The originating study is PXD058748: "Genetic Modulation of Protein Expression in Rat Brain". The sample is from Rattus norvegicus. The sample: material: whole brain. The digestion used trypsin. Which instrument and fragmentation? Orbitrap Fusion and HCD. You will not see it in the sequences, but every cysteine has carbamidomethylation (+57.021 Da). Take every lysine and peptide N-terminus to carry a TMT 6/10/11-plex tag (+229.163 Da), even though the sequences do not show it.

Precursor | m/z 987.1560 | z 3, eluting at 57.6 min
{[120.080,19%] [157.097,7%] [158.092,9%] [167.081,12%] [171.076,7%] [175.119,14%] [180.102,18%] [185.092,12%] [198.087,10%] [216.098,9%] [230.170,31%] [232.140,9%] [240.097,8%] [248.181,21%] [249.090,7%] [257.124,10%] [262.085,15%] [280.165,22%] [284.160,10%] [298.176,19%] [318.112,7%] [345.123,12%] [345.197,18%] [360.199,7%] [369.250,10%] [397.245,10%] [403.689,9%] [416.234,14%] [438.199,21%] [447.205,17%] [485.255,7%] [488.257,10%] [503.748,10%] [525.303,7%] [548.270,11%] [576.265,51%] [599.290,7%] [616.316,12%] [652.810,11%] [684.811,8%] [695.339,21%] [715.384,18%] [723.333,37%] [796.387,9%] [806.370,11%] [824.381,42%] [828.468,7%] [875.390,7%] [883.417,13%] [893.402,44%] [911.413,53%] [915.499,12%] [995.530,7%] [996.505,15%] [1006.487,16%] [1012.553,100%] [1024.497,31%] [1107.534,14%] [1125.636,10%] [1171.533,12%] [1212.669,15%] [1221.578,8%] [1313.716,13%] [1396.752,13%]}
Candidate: DACFTSLM[Oxidation]NTLM[Oxidation]TSLPSLVQQQGR (firm)
Modified residues: oxidation on M8 and oxidation on M12
Calculated mass: 2958.4452 Da
Precursor mass error: +0.3 ppm
Backbone bonds with an ion: 20 of 23
Neutral mass: 2958.446 Da
Fragment matches: [(120.080, "F immonium"), (157.097, "int(PS-CO)"), (158.092, "y1-NH3"), (167.081, "int(PS-H2O)"), (175.119, "y1"), (185.092, "int(PS)"), (198.087, "int(NT-H2O)"), (216.098, "int(NT)"), (230.170, "whole tag"), (232.140, "y2"), (249.090, "int(M[Oxidation]T)"), (257.124, "int(QQ)"), (262.085, "int(M[Oxidation]N)"), (280.165, "int(SLP-H2O)"), (298.176, "int(SLP)"), (345.197, "b1"), (360.199, "y3"), (397.245, "int(PSLV)"), (416.234, "b2"), (488.257, "y4"), (525.303, "int(PSLVQ)"), (548.270, "a3"), (576.265, "b3"), (599.290, "y5-NH3"), (616.316, "y5"), (695.339, "a4"), (715.384, "y6"), (723.333, "b4"), (796.387, "a5"), (806.370, "b5-H2O"), (824.381, "b5"), (828.468, "y7"), (883.417, "a6"), (893.402, "b6-H2O"), (911.413, "b6"), (915.499, "y8"), (995.530, "y9-NH3"), (996.505, "a7"), (1006.487, "b7-H2O"), (1012.553, "y9"), (1024.497, "b7"), (1107.534, "b8-CH4SO"), (1125.636, "y10"), (1171.533, "b8"), (1212.669, "y11"), (1221.578, "b9-CH4SO"), (1313.716, "y12"), (1396.752, "y13-CH4SO")]